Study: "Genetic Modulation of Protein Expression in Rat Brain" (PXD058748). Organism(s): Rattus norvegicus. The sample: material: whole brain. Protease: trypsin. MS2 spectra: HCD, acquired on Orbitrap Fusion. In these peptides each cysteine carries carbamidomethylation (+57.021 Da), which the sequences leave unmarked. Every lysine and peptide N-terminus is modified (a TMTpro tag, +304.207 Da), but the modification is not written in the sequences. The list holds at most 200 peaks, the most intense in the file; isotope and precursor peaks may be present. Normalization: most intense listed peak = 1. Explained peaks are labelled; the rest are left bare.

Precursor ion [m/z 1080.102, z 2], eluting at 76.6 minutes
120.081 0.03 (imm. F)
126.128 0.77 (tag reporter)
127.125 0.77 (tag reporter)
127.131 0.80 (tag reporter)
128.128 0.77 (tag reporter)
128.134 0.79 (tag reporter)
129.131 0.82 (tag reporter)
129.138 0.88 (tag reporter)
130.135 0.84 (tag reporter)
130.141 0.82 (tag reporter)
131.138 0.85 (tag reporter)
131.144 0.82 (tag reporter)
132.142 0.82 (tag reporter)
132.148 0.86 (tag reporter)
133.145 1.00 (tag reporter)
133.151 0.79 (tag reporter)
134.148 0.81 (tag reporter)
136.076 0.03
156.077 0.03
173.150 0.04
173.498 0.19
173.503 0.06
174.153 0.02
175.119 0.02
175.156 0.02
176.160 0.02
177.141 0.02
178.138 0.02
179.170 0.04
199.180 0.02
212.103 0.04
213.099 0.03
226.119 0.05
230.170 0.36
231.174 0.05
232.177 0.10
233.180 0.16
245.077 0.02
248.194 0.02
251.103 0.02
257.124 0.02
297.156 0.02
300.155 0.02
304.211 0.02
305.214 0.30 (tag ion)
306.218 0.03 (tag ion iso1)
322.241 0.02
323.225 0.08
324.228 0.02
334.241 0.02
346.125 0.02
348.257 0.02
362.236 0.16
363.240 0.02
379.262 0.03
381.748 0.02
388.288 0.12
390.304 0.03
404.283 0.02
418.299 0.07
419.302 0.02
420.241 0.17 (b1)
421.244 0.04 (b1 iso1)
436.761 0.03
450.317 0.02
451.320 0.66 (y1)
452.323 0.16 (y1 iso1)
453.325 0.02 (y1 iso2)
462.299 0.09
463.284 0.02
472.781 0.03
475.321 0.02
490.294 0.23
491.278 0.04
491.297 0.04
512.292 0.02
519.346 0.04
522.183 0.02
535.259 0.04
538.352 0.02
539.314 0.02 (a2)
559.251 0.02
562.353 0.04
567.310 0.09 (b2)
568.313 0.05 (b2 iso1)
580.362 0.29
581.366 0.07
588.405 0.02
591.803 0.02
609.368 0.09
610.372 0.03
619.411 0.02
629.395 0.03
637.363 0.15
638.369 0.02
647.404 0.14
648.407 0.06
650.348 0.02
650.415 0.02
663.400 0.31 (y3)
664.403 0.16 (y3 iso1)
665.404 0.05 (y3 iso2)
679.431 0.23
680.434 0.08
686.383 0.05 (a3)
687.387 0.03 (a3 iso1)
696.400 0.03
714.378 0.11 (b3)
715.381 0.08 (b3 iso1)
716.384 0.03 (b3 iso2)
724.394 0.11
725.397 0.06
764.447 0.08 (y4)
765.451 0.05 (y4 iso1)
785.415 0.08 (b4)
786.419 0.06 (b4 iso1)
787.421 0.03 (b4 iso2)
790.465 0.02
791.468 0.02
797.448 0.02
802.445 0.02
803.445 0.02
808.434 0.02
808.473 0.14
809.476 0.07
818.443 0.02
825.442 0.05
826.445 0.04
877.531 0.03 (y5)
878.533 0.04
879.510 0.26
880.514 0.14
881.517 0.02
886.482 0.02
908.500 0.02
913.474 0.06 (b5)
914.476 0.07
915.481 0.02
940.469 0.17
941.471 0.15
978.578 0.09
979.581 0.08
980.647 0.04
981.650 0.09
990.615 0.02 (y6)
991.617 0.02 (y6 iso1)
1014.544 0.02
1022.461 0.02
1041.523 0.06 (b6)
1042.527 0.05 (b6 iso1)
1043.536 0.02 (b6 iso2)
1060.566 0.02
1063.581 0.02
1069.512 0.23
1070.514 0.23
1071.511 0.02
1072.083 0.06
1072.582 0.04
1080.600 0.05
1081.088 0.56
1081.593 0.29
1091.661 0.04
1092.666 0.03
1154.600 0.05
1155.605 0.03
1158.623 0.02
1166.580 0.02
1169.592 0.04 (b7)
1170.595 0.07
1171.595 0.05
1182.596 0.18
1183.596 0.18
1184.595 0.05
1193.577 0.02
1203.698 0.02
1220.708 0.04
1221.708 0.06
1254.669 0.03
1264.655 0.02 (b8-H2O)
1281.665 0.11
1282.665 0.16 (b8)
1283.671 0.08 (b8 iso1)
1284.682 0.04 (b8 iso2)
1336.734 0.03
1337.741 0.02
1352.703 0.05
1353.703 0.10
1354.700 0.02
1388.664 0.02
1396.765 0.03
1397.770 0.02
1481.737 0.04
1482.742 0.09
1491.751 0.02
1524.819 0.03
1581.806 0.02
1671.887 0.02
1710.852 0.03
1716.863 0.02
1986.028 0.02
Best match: DFFAQQQLLTPDK
Certainty: very high
Modifications: only the fixed ones
Formula: C87[13C]14H157N19[15N]4O28
Calculated monoisotopic mass: 2158.1920 Da
Matched intensity: 64%
Backbone bonds with an ion: 11 of 12
Neutral mass: 2158.189 Da
Stretches of unproven order: P11-D12
Probable second peptide in the scan: GQFSTDELVAEVEK [z=2] - b2 = 490.294, y2 = 580.362, b3 = 637.363, y3 = 679.431, b4 = 724.394, y4 = 808.473, b5 = 825.442, y5 = 879.510, b6 = 940.469, y6 = 978.578, b7 = 1069.512, y7 = 1091.661, b8 = 1182.596, y8 = 1220.708, b9 = 1281.665, b10 = 1352.703, b11 = 1481.737